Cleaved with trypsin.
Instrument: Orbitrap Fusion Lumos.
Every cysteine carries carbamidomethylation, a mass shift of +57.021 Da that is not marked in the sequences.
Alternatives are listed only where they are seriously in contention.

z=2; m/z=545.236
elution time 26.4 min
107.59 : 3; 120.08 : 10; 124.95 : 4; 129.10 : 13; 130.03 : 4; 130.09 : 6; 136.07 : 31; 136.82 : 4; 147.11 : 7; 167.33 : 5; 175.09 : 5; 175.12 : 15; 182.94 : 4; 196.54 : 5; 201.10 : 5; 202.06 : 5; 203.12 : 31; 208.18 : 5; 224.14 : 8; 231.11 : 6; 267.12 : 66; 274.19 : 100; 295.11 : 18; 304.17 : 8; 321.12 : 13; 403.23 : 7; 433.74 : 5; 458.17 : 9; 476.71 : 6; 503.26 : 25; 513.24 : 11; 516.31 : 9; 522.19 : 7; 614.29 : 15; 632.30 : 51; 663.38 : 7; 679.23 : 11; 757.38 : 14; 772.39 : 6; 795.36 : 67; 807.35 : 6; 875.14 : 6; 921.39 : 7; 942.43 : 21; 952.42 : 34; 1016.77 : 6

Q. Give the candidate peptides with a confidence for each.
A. M[+15.9949]FYENDVR (secure, 99%)

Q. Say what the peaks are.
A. 120.08 (immonium F); 136.07 (immonium Y); 175.12 (y1); 231.11 (b2-CH4SO); 267.12 (a2); 274.19 (y2); 295.11 (b2); 458.17 (b3); 503.26 (y4); 513.24 (precursor-CH4SO^2); 614.29 (y5-H2O); 632.30 (y5); 795.36 (y6); 942.43 (y7)

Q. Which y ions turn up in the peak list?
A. y1, y2, y4, y5, y6 and y7.

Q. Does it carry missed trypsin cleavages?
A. Count: 0.

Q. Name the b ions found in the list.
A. b2 and b3.

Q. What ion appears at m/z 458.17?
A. The signal at m/z 458.17 corresponds to b3, namely the first 3 residues (MFY), charge 1+.